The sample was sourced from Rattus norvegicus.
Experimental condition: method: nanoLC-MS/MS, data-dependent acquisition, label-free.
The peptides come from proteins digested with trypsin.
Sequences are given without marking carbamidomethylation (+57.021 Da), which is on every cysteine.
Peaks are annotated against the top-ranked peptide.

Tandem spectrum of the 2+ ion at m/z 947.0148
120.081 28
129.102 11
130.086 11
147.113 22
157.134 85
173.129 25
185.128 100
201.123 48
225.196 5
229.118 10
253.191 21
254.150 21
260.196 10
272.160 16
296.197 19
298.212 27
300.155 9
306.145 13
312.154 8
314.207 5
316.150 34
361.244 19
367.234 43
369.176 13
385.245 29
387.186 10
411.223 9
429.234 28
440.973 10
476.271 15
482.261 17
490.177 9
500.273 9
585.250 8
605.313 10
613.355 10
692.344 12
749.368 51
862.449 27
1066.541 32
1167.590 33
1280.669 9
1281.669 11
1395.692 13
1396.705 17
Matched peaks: y1 (147.113), y2 (260.196), y3 (361.244), y4 (476.271), y5 (605.313), y6 (692.344), y7 (749.368), y8 (862.449), y10 (1066.541), y11 (1167.590), y12 (1280.669), y13 (1395.692), b2 (185.128), b3 (298.212), b4 (385.245), b6 (613.355), y1-H2O (129.102), y1-NH3 (130.086), b4-H2O (367.234), a2 (157.134), LS-CO internal (173.129), LS internal (201.123), LD internal (229.118), ITG-H2O internal (254.150), ITG internal (272.160), LLS-H2O internal (296.197), TGF internal (306.145), LLS internal (314.207), SLD internal (316.150), DITG internal (387.186), LSLD internal (429.234), F immonium (120.081), y12 isotope (1281.669), y13 isotope (1396.705)
Likeliest peptide: ALLSLDITGFLGSEDTIK [99%]
PTMs: none | Calculated mass: 1892.0143 Da | Error: +0.4 ppm | Bond coverage: 15 of 17 | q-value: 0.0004 | Protein: S-acyl fatty acid synthase thioesterase, medium chain (Olah, P08635) | Observed mass: 1892.015 Da | Order not fixed by the main ion series: A1-L2, G9-F10